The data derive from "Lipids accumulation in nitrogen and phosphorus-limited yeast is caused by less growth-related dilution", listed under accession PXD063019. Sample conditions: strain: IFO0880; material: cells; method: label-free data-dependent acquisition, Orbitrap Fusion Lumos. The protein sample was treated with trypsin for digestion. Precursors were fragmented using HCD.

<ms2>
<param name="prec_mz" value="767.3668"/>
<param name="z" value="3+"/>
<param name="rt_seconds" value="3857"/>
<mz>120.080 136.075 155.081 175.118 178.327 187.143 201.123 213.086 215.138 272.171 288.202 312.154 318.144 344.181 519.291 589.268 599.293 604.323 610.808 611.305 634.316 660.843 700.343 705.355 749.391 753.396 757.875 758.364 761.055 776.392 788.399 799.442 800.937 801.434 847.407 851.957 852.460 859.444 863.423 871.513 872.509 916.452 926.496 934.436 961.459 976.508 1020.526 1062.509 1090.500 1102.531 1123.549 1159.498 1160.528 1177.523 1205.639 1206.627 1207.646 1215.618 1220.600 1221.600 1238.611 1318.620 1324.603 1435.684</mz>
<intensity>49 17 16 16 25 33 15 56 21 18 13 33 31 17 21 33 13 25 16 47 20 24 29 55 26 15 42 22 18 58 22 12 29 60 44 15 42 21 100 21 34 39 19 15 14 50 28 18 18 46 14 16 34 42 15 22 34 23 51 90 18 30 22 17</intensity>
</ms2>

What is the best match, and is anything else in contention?
RGGGPSSTFSQDFLSAADSASVR 99%

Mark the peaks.
  120.080 Imm-F
  175.118 y(1)
  344.181 y(7)-H2O^2
  519.291 y(5)
  589.268 b(12)^2
  599.293 b(7)
  610.808 y(12)-H2O^2
  634.316 y(6)
  700.343 b(8)
  705.355 y(7)
  776.392 y(8)
  847.407 b(9)
  863.423 y(9)
  934.436 b(10)
  976.508 y(10)
  1062.509 b(11)
  1159.498 b(12)-H2O
  1177.523 b(12)
  1220.600 y(12)-H2O
  1238.611 y(12)
  1324.603 b(13)
  1435.684 y(14)-H2O

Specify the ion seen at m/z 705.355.
m/z 705.355 is identified as y(7), representing the last 7 residues (ADSASVR), charge 1+.